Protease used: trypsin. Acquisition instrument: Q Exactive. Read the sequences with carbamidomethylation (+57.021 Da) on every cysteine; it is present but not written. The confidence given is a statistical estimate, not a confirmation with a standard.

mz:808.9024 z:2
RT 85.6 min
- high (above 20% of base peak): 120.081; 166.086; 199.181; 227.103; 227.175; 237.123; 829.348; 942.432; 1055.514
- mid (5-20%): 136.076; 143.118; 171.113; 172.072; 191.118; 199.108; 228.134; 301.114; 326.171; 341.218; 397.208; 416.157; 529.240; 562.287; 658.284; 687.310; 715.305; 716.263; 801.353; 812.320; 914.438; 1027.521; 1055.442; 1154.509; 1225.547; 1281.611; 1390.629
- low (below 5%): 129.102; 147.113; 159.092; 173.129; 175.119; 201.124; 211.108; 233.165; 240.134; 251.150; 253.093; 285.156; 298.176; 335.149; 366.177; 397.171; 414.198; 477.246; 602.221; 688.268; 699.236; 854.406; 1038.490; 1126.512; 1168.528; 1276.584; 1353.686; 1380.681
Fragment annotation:
166.086	y1 +F
237.123	y2 +A
562.287	y5 +PEV
1276.584	y11
1390.629	y12 +N
227.175	b2 +IL
341.218	b3 +N
942.432	b8
1055.514	b9 +L
1281.611	b11 +PE
1380.681	b12 +V
687.310	y12-NH3++
1038.490	b9-NH3
199.181	a2
914.438	a8
1027.521	a9
143.118	internal VA-CO
171.113	internal VA
172.072	internal NG
199.108	internal PE-CO
227.103	internal PE
228.134	internal LN
251.150	internal HL
253.093	internal DH
285.156	internal LNG
301.114	internal NGE
326.171	internal PEV
366.177	internal DHL
397.208	internal PEVA
414.198	internal LNGE
416.157	internal YDH
477.246	internal HLPE
529.240	internal YDHL
120.081	F immonium
136.076	Y immonium
Top hit: ILNGEYDHLPEVAF
Certainty: near certain, 99%
Calculated mass: 1615.7882 Da | Precursor mass error: +1.3 ppm | Measured neutral mass: 1615.790 Da | Specificity: one end was not made by the enzyme